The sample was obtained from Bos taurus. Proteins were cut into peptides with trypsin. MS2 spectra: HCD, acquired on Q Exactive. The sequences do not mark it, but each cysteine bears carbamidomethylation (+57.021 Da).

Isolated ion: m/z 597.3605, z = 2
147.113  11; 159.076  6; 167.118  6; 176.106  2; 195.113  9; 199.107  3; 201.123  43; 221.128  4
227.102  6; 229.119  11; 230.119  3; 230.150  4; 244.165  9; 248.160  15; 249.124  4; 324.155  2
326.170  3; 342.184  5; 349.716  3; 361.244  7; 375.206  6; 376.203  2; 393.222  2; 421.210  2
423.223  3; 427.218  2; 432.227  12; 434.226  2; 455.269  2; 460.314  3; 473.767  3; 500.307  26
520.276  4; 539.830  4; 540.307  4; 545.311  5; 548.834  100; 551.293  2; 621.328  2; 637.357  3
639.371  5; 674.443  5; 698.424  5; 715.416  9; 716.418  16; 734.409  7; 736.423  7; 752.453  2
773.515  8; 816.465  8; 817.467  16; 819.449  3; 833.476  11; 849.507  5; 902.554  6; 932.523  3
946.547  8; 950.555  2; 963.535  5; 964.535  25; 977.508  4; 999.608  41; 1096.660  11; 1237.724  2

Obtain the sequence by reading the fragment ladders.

For precursor m/z 597.3605 and charge 2+: neutral mass 1192.706 Da.

Take water plus a proton (19.018) as the start and read the y series from the C-terminus:
y1 147.113: +128.095 = K
y2 248.160: +101.047 = T
y3 361.244: +113.084 = L/I
y4 460.314: +99.070 = V
y6 674.443: +214.129 = a gap (could be L/I + T, in either order)
y7 773.515: +99.072 = V
y8 902.554: +129.039 = E
y9 999.608: +97.054 = P
y10 1096.660: +97.052 = P
Mass difference, last y ion to MH+: 97.05 = P

b ladder as read from the N-terminus, with a proton (1.007) as the base:
b2 195.113: +194.106 = perhaps P + P
b4 421.210: +226.097 = a gap (could be E + P, in either order)
b5 520.276: +99.066 = V
b6 621.328: +101.052 = T
b7 734.409: +113.081 = L/I
b8 833.476: +99.067 = V
Whole peptide (MH+, less water) minus the last b ion: 342.23 = a gap, not read here

Matched peptide: PPPEVTLVLTK. Calculated mass: 1192.707 Da. The masses do not tell L from I, so that choice is not read from the ladders.

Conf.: very high
Annotation:
| m/z | ion |
|---|---|
| 147.113 | y1+ |
| 167.118 | a2+ |
| 195.113 | b2+ |
| 199.107 | internal PE-CO |
| 201.123 | internal VT |
| 227.102 | internal PE |
| 229.119 | internal EV |
| 230.150 | y2-H2O+ |
| 248.160 | y2+ |
| 324.155 | internal PPE |
| 326.170 | internal PEV |
| 361.244 | y3+ |
| 421.210 | b4+ |
| 423.223 | internal PPEV |
| 427.218 | internal PEVT |
| 460.314 | y4+ |
| 500.307 | y9++ |
| 520.276 | b5+ |
| 539.830 | y10-H2O++ |
| 548.834 | y10++ |
| 621.328 | b6+ |
| 637.357 | internal PPEVTL |
| 639.371 | internal PEVTLV |
| 674.443 | y6+ |
| 734.409 | b7+ |
| 773.515 | y7+ |
| 833.476 | b8+ |
| 902.554 | y8+ |
| 999.608 | y9+ |
| 1096.660 | y10+ |